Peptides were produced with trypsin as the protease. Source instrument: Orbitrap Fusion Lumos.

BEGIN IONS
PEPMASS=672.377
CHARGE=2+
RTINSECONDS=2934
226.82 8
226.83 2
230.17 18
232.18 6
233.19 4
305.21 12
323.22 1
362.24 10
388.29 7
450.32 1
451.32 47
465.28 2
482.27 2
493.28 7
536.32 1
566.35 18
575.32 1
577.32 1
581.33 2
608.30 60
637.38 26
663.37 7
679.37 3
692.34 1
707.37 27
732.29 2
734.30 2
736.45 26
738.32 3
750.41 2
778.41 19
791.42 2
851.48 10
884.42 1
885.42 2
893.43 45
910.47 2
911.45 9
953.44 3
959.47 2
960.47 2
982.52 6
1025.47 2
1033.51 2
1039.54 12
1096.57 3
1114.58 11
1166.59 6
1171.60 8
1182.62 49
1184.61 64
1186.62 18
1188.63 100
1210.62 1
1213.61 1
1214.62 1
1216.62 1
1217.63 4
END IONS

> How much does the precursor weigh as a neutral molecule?
That works out to 1342.739 Da: (m/z − 1.00728) × 2.

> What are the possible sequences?
(tmtpro)-GMDVADK(tmtpro) - 99%

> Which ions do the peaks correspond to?
mz,ion
451.32,y1
566.35,y2
637.38,y3
736.45,y4
851.48,y5
982.52,y6
362.24,b1
493.28,b2
608.30,b3
707.37,b4
778.41,b5
893.43,b6
465.28,a2
679.37,a4
750.41,a5
663.37,precursor-18(2+)
305.21,whole tag

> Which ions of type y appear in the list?
y1, y2, y3, y4, y5 and y6.

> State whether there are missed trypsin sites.
Missed cleavages: none.

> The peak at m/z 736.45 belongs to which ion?
mz=736.45; ion=y4; description=the last 4 residues (VADK), charge 1+